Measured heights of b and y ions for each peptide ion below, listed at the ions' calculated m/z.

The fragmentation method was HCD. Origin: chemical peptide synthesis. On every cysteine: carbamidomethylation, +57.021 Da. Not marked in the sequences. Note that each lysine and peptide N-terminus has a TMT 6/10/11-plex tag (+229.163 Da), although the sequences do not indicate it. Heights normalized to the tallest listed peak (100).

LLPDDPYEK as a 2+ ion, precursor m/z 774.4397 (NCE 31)
343.254 45 b1
376.276 16 y1
456.338 78 b2
505.318 5 y2
546.774 4 y7(2+)
603.316 8 y8(2+)
668.418 22 b4
783.445 100 b5
880.461 21 y5
995.488 3 y6
1043.561 2 b7
1092.541 62 y7
1172.604 6 b8
1205.625 16 y8

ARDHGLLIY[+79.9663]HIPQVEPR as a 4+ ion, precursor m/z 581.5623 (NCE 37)
175.119 6 y1
272.172 48 y2
286.671 8 b3(2+)
355.201 3 b4(2+)
363.201 29 y6(2+)
383.712 3 b5(2+)
401.214 4 y3
440.254 12 b6(2+)
450.237 1 b9(3+)
495.924 27 b10(3+)
496.796 39 b7(2+)
500.283 17 y4
533.618 2 b11(3+)
553.338 48 b8(2+)
572.335 6 b3
608.656 1 b13(3+)
628.341 14 y5
674.852 56 b9(2+)
709.394 2 b4
725.394 100 y6
743.382 18 b10(2+)
799.924 2 b11(2+)
838.478 4 y7
879.500 2 b6
992.584 3 b7
1105.668 3 b8
1348.698 3 b9

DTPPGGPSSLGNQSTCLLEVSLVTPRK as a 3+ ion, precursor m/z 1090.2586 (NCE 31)
345.197 50 b1
376.276 75 y1
446.245 100 b2
564.869 25 y8(2+)
629.430 25 y3
730.477 50 y4
754.393 50 b6
829.546 25 y5
1029.662 75 y7
1128.730 50 y8
1138.594 50 b10
1257.773 50 y9